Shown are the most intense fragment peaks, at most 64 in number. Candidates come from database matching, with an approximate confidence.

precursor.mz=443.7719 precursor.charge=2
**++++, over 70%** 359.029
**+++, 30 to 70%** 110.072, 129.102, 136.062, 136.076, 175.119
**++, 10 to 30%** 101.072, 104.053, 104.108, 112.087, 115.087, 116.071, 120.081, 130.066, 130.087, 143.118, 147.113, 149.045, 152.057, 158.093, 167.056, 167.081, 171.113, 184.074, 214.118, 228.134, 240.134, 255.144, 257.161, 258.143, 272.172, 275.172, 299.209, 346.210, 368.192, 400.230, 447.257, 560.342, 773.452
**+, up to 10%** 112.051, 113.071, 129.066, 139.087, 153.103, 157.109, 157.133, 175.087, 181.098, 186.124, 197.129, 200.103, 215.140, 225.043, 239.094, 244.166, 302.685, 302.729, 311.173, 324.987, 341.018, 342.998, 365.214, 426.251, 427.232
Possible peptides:
1. IGGVITAQK (prob. 99%)
Mods: none
Calculated monoisotopic mass: 885.5284 Da
Mass error: +1.0 ppm
Intensity explained: 31%
Cleavages seen: 8 of 8
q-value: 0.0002
Protein match: ATP phosphoribosyltransferase (his-2, Q7SDF1)
Species: Neurospora crassa
Neutral mass: 885.529 Da
Residues whose order the peaks leave open: none
Labelled peaks:
129.10 y1-H2O
447.26 y4
171.11 b2
773.45 y8
147.11 y1
143.12 a2
346.21 y3
130.09 y1-NH3
258.14 y2-NH3
228.13 b3
275.17 y2
101.07 immonium Q
214.12 int. GGV
560.34 y5
257.16 y2-H2O
153.10 b2-H2O

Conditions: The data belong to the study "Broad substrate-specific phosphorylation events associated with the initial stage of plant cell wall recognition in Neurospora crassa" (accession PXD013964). The sample was taken from Neurospora crassa. The sample: strain: FGSC 2489; genotype: wild type; medium: Vogel's salts, pre-grown on 2% sucrose; treatment: glucomannodextrins; dose: 2 mM; time: 2 minute; extract: IMAC phosphopeptide enrichment. Protease used: trypsin. Tandem mass spectra were obtained on Q Exactive.